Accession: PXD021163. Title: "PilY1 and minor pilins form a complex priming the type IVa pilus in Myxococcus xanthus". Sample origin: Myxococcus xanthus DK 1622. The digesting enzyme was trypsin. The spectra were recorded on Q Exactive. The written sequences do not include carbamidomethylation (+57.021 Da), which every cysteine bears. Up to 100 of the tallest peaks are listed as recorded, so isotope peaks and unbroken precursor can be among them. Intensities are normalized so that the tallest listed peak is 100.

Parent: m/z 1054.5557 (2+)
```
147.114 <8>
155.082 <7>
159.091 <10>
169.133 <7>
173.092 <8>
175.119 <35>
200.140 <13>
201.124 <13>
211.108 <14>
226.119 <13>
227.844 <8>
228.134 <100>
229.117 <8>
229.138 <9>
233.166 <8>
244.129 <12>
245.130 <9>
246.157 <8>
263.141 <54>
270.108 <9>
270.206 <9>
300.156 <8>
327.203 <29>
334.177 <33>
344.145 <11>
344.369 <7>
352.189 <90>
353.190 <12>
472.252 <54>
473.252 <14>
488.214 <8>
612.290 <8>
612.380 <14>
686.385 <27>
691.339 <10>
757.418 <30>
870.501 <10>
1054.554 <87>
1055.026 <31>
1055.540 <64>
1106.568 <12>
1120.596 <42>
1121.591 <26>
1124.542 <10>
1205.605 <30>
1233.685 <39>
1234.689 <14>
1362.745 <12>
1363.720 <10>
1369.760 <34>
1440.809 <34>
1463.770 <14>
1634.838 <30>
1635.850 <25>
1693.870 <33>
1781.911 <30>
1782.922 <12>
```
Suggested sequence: VQVFGNTEISYLATLPEAR
Certainty: 0.99
Could also be: none in contention
Mods: none
Calculated monoisotopic mass: 2107.0950 Da
Precursor mass error: +0.9 ppm
Share of listed intensity explained: 52%
Bonds covered: 12 of 18
From protein: HPr kinase/phosphorylase (hprK, Q1CY36)
Location: 56-74
Taxon: Myxococcus xanthus
Observed mass: 2107.097 Da
Order taken from the database: V1-Q2, G5-N6, T7-E8, S10-Y11, T14-L15, P16-E17
Annotated peaks: 175.119 y1, 246.157 y2, 472.252 y4, 686.385 y6, 757.418 y7, 870.501 y8, 1120.596 y10, 1233.685 y11, 1463.770 y13, 1634.838 y15, 1781.911 y16, 228.134 b2, 327.203 b3, 211.108 b2-NH3, 200.140 a2, 1054.554 prec++, 155.082 internal AT-H2O, 173.092 internal AT, 201.124 internal IS, 229.138 b2 M+1, 473.252 y4 M+1, 1121.591 y10 M+1, 1234.689 y11 M+1, 1635.850 y15 M+1, 1782.922 y16 M+1